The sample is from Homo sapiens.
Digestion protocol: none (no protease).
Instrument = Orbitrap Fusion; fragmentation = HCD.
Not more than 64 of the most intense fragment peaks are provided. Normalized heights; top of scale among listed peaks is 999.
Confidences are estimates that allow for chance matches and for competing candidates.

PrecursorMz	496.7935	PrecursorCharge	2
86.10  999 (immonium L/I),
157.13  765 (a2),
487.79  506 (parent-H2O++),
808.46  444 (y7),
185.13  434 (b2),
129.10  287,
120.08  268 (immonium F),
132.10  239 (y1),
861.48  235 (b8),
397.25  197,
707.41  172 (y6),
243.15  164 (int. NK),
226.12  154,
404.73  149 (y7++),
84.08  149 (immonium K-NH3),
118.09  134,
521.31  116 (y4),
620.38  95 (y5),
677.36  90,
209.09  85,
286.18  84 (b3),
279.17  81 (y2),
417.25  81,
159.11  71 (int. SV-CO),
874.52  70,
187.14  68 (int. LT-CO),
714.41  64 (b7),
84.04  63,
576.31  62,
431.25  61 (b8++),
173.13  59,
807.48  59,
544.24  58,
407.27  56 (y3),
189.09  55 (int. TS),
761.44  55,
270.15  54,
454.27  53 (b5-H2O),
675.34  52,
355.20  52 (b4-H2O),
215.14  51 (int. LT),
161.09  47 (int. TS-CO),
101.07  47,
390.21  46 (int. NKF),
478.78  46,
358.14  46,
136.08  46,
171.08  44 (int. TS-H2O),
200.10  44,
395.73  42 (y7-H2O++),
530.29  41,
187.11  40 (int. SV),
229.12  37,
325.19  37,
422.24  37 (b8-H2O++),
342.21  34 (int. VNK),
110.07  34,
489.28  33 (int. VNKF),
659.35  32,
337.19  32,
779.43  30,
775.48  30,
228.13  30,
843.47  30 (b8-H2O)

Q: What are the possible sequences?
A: ALTSVNKFL [high]

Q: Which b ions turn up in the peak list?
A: b2, b3, b7 and b8.

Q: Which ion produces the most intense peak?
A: The annotation at m/z 86.10 is immonium L/I, which stands for the immonium ion of leucine or isoleucine.

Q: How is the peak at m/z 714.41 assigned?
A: m/z 714.41 is b7: the first 7 residues (ALTSVNK), charge 1+.